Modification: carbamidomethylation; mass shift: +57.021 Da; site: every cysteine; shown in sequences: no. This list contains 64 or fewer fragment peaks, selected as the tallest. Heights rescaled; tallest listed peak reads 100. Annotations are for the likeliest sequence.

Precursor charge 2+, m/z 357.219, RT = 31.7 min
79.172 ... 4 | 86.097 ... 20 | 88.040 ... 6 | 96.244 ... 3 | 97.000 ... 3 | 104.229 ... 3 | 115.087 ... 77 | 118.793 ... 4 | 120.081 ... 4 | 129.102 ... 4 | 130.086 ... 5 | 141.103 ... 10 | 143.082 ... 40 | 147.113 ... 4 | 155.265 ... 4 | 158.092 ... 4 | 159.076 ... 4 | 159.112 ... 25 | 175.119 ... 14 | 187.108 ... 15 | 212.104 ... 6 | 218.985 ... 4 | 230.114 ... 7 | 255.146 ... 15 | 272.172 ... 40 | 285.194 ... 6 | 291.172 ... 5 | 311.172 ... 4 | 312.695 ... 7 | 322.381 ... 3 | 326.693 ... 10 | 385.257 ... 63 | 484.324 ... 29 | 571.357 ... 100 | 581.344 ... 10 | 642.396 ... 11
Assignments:
* 571.357 = y5
* 115.087 = a2
* 385.257 = y3
* 272.172 = y2
* 143.082 = b2
* 484.324 = y4
* 159.112 = internal SV-CO
* 86.097 = L/I immonium
* 255.146 = y2-NH3
* 187.108 = internal SV
* 175.119 = y1
* 642.396 = y6
* 230.114 = b3
* 312.695 = y6-H2O^2+
* 212.104 = b3-H2O
* 311.172 = b4-H2O
* 158.092 = y1-NH3
* 159.076 = internal AS
Proposed sequence: AASVIPR (probable, 90%); AASVLPR (outside chance, 10%)
The I/L forms fit the peaks equally well.
Chemical formula: C31H56N10O9
Intensity explained: 84%
Bond coverage: 6 of 6
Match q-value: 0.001
Neutral mass: 712.423 Da

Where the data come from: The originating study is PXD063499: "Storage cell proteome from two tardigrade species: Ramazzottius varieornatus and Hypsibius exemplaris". Species in the dataset: Ramazzottius varieornatus and Hypsibius exemplaris. Two tardigrade species with different desiccation tolerance were compared by proteomics of their isolated storage cells, aiming to identify protein differences that could explain the tolerance disparity. Storage cells were isolated from starved adult animals of each species. Sample conditions: material: storage cells; treatment: starved 48 h. The peptides come from proteins digested with trypsin. Mass spectrometer Orbitrap Exploris 480, fragmentation HCD.